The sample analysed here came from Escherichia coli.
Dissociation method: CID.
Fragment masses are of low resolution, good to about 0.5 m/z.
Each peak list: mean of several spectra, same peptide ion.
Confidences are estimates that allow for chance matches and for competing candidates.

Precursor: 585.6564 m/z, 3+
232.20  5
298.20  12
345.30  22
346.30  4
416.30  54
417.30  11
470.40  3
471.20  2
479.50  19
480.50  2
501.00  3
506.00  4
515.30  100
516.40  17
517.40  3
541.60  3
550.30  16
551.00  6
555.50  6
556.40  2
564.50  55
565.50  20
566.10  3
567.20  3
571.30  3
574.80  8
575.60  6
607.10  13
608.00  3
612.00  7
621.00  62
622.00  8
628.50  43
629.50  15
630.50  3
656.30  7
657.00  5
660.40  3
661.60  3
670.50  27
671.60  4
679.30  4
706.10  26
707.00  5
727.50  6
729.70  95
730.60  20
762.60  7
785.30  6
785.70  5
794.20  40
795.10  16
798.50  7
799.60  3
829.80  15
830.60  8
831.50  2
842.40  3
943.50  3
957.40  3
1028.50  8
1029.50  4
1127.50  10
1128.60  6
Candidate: PAEPQRYDAVLVAIGR (very high, 99%)
Formula: C78H127N23O23
Calculated mass: 1753.9475 Da
Share of listed intensity explained: 76%
Protein: Dihydrolipoyl dehydrogenase (lpdA, P0A9P0)
Protein positions: 258-273
Organism: Escherichia coli
Order not fixed by the main ion series: P4-R6, G15-R16
Peaks accounted for:
mz,ion
515.30,y5
729.70,y13++
621.00,b11++
564.50,b10++
416.30,y4
628.50,y6
794.20,y14++
670.50,b12++
706.10,b13++
345.30,y3
479.50,b8++
516.40,y5 iso1
829.80,y15++
629.50,y6 iso1
298.20,b3
417.30,y4 iso1
1127.50,b10
1028.50,b9
798.50,y8
762.60,b14++
727.50,y7
1128.60,b10 iso1
232.20,y2
1029.50,b9 iso1
679.30,b6
957.40,b8
799.60,y8 iso1
842.40,b7